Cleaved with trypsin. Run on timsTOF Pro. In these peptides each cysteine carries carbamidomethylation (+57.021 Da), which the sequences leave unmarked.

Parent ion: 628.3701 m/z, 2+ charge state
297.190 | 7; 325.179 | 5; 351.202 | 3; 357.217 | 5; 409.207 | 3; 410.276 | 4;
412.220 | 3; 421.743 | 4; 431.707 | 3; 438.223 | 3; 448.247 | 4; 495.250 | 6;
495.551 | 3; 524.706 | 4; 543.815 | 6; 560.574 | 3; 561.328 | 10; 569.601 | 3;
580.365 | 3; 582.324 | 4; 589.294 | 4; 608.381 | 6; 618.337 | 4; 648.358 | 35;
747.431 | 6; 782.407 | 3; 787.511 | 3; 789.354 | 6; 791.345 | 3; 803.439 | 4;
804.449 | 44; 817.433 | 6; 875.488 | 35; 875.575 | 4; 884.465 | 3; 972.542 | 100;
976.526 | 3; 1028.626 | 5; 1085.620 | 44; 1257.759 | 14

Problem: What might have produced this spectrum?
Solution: GILPAGVSISSVR - very high, 99%

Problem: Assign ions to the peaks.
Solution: 448.247 y4; 561.328 y5; 608.381 b7; 648.358 y6; 747.431 y7; 804.449 y8; 875.488 y9; 972.542 y10; 1085.620 y11

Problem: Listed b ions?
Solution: b7.